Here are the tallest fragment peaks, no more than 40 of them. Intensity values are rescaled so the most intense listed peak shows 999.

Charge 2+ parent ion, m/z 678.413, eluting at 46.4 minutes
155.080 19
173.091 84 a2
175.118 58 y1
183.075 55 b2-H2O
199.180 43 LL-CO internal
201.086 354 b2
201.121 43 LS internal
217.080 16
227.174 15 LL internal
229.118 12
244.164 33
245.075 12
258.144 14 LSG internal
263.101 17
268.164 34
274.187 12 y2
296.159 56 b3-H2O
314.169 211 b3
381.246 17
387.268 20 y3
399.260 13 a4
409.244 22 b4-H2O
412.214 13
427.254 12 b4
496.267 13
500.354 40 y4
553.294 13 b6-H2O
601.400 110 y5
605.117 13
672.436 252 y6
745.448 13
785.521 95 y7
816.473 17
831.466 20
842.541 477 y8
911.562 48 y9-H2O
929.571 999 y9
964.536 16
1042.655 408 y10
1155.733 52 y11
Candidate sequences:
  EALLSGLATLLVR, probability 99%
PTMs: none | Molecular formula: C61H110N16O18 | Matched intensity: 93% | Precursor neutral mass: 1354.811 Da

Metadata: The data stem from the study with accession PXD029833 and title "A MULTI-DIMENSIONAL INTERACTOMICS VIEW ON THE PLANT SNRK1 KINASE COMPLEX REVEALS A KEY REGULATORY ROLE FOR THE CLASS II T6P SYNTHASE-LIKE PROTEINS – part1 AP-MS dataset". The sample was prepared from Arabidopsis thaliana. Protease for the digest: trypsin.